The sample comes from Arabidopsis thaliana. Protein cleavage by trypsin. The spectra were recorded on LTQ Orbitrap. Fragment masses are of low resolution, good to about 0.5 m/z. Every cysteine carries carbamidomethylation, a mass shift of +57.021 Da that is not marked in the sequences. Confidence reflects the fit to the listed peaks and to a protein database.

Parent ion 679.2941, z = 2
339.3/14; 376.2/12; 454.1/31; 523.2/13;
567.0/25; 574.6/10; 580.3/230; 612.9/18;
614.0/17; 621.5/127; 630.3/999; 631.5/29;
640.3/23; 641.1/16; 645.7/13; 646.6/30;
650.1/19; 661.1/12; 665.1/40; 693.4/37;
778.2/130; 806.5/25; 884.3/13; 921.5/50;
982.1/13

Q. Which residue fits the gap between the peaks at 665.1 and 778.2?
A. Observed difference: 113.1. Matching residue: leucine or isoleucine (L/I). Residue mass: 113.1.

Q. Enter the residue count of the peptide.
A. A total of 11 residues.

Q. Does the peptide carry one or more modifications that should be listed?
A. Yes. Mods: acetylation on the N-terminus, phosphorylation on S1 and oxidation on M8.

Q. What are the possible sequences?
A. (+42.01)-S(+79.97)NIDLIGM(+15.99)SNR
Confidence in the match: 99%
Other contenders: none found

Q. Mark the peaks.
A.
630.3  parent-H3PO4++
580.3  y5
778.2  b6
921.5  y8
665.1  b5
693.4  y6
454.1  b4-H3PO4
806.5  y7
339.3  b3-H3PO4
523.2  y4
376.2  y3